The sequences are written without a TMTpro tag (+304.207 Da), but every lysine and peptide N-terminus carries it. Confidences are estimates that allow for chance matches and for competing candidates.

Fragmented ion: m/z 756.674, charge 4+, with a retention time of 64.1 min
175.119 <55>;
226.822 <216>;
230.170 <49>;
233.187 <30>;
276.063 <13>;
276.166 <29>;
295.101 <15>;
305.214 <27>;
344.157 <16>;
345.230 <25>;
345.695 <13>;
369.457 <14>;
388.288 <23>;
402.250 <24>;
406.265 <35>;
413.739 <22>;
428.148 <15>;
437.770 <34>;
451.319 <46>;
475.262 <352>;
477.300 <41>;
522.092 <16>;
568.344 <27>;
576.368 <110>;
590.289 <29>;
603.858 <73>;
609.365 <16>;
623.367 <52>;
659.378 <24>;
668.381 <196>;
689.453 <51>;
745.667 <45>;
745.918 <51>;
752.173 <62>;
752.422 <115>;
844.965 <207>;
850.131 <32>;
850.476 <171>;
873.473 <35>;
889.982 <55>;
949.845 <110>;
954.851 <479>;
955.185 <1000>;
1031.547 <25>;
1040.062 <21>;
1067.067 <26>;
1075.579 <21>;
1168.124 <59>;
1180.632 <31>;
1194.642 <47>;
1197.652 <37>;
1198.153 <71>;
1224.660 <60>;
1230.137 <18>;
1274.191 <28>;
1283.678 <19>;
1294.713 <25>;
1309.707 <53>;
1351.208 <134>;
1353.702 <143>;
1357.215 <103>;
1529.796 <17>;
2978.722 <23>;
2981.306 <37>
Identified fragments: 175.119: y1, 276.166: y2, 475.262: y4, 590.289: y5, 568.344: y7++, 603.858: y8++, 668.381: y9++, 889.982: y13++, 1040.062: y16++, 1075.579: y17++, 1168.124: y19++, 1224.660: y20++, 1274.191: y21++, 1309.707: y22++, 873.473: y22+++, 406.265: b1, 477.300: b2, 576.368: b3, 689.453: b4, 623.367: b10++, 844.965: b14++, 850.476: b19+++, 659.378: y9-H2O++, 1031.547: y16-NH3++, 1067.067: y17-NH3++, 752.173: parent-H2O++++, 752.422: parent-NH3++++, 344.157: internal NAAS, 305.214: whole tag
Top candidate: TAVINAASGRQTVDEALKDAQTR - secure
Modifications: only the fixed ones; Formula: C115[13C]14H221N35[15N]4O43; Calculated mass: 3022.6657 Da; Cleavages seen: 14 of 22; From protein: Maltose/maltodextrin-binding periplasmic protein (malE, P0AEX9); Residues: 371-393; Taxon: Escherichia coli; Order not fixed by the main ion series: N5-A6, S8-R10, Q11-D14, L17-K18, A20-Q21

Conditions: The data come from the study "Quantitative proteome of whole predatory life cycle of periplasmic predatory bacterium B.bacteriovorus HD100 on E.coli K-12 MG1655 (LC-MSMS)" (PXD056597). Sample species: Bdellovibrio bacteriovorus HD100. Experimental condition: strain: HD100 and K-12 MG1655; material: cell pellet; genotype: wild type; medium: Ca/HEPES buffer. Enzyme used for proteolysis: trypsin. Acquisition instrument: Orbitrap Fusion Lumos.